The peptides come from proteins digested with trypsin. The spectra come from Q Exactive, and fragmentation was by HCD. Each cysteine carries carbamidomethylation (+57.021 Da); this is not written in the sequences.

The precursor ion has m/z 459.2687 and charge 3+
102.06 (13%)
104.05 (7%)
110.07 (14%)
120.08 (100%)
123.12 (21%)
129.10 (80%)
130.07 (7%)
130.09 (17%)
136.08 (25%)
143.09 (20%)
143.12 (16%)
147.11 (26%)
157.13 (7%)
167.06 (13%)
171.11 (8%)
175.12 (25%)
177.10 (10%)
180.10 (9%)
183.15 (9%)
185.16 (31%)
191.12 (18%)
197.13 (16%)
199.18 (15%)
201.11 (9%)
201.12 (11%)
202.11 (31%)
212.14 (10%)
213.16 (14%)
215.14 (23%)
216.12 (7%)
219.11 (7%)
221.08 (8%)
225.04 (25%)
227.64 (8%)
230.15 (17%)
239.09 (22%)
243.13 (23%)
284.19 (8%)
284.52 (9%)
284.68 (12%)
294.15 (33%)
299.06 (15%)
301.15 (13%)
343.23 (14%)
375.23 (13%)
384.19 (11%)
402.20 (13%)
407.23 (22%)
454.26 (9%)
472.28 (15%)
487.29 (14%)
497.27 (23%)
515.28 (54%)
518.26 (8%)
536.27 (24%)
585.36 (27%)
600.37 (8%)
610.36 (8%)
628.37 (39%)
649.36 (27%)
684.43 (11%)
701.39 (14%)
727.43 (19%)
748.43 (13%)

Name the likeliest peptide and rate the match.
{"KGDTILVLEIM[+15.9949]K": "99%"}

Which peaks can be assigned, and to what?
129.10 = y1-H2O, 515.28 = b5, 628.37 = b6, 294.15 = y2, 649.36 = y5, 585.36 = y5-CH4SO, 147.11 = y1, 536.27 = y4, 497.27 = b5-H2O, 407.23 = y3, 727.43 = b7, 230.15 = y2-CH4SO, 130.09 = y1-NH3, 472.28 = y4-CH4SO, 487.29 = a5, 343.23 = y3-CH4SO, 102.06 = E immonium, 748.43 = y6, 301.15 = b3, 402.20 = b4, 384.19 = b4-H2O, 684.43 = y6-CH4SO, 600.37 = a6, 518.26 = y4-H2O, 610.36 = b6-H2O, 104.05 = M immonium